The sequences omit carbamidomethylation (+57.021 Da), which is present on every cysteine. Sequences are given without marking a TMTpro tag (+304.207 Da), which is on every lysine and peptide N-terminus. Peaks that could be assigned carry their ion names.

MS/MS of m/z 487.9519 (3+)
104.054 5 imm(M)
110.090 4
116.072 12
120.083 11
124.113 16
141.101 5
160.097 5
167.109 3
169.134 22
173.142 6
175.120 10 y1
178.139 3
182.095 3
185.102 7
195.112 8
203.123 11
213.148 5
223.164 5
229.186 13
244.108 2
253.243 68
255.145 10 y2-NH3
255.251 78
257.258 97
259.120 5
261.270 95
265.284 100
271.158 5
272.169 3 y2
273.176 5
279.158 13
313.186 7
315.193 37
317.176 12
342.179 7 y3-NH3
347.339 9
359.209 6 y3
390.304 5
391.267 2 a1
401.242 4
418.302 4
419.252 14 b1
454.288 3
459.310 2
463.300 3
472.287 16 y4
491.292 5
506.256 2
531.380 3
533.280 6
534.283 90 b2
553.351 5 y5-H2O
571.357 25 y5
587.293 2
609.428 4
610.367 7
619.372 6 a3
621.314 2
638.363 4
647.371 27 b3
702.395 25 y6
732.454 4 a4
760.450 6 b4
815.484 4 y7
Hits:
1. NDLLMVLSPR - 0.99
Theoretical neutral mass: 1460.8346 Da | Matched intensity: 27% | Cleavages seen: 9 of 9 | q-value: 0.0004

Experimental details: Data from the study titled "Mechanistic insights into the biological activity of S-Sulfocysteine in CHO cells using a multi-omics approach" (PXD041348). The sample was prepared from Cricetulus griseus. Experimental condition: run type: fraction series; strain: CHO-K1 GS; material: cells; extract: tryptic peptides, high pH reversed-phase fraction; fraction: fraction 4. The digestion used trypsin. Instrument = timsTOF Pro.